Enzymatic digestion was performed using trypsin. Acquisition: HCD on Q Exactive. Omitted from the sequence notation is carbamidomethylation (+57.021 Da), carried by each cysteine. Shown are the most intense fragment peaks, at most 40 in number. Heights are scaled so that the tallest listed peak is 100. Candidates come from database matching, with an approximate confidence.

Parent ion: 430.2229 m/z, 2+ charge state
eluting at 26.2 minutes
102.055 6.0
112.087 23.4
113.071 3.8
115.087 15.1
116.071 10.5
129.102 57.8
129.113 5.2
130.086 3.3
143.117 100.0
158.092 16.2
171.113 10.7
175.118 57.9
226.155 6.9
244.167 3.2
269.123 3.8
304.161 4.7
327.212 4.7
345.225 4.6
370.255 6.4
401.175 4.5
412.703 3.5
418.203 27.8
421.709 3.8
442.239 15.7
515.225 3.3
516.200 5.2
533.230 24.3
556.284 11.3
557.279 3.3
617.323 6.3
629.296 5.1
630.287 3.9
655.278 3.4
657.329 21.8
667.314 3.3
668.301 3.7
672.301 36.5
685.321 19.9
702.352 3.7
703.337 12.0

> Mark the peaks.
- 175.118: y1+
- 304.161: y2+
- 418.203: y3+
- 533.230: y4+
- 171.113: b2+
- 327.212: b3+
- 442.239: b4+
- 556.284: b5+
- 685.321: b6+
- 158.092: y1-NH3+
- 401.175: y3-NH3+
- 515.225: y4-H2O+
- 516.200: y4-NH3+
- 672.301: y5-NH3+
- 667.314: b6-H2O+
- 668.301: b6-NH3+
- 143.117: a2+
- 657.329: a6+
- 421.709: precursor-NH3++
- 102.055: imm. E
- 112.087: imm. R-NH3
- 129.113: imm. R

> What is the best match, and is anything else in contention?
#1 GIRDNER (prob. 0.99)

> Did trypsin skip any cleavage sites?
Yes, 1; the enzyme did not cut after R3.

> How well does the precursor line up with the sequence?
From the calculated m/z, 430.2227, an error of +0.5 ppm follows.